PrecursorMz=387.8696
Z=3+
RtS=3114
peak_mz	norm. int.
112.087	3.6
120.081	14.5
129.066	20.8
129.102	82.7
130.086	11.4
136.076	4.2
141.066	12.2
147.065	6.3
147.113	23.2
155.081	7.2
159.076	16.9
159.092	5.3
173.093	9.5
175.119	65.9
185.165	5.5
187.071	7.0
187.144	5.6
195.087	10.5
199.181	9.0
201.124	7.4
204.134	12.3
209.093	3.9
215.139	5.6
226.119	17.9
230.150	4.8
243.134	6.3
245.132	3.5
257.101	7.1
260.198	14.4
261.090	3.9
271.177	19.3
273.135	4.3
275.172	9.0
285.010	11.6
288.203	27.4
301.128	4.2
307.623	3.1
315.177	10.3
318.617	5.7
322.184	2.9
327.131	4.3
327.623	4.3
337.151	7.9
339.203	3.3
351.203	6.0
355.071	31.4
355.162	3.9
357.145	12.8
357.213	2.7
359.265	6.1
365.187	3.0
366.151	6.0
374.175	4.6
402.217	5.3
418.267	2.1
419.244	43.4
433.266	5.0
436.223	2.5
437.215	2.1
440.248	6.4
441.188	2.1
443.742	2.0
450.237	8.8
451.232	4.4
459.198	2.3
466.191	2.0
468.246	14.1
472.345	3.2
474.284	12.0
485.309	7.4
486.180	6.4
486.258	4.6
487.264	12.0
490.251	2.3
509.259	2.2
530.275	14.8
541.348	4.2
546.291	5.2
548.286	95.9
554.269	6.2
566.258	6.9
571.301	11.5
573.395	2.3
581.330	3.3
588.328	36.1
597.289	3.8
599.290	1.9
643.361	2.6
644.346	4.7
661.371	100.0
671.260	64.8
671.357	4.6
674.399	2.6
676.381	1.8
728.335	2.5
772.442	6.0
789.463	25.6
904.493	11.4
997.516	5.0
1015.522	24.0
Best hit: GAEDKLEMIR (high, 99%)
Modifications: none
Molecular formula: C48H84N14O17S
Precursor mass error: +0.9 ppm
Bonds covered: 8 of 9
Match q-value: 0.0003
Interpreted peaks: 661.371 y(5), 548.286 y(4), 175.119 y(1), 419.244 y(3), 288.203 y(2), 789.463 y(6), 1015.522 y(8)-H2O, 129.066 b(2), 271.177 y(2)-NH3, 530.275 y(4)-H2O, 904.493 y(7), 772.442 y(6)-NH3, 402.217 y(3)-NH3, 644.346 y(5)-NH3, 486.258 int(EDKL), 374.175 int(LEM), 597.289 b(6)-NH3, 112.087 imm(R-NH3), 322.184 y(5)-H2O++, 357.213 int(DKL), 643.361 y(5)-H2O, 443.742 y(7)-H2O++

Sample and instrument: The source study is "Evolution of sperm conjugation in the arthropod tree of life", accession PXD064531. Protease used: trypsin. The experiment used Orbitrap Fusion Lumos as its mass spectrometer.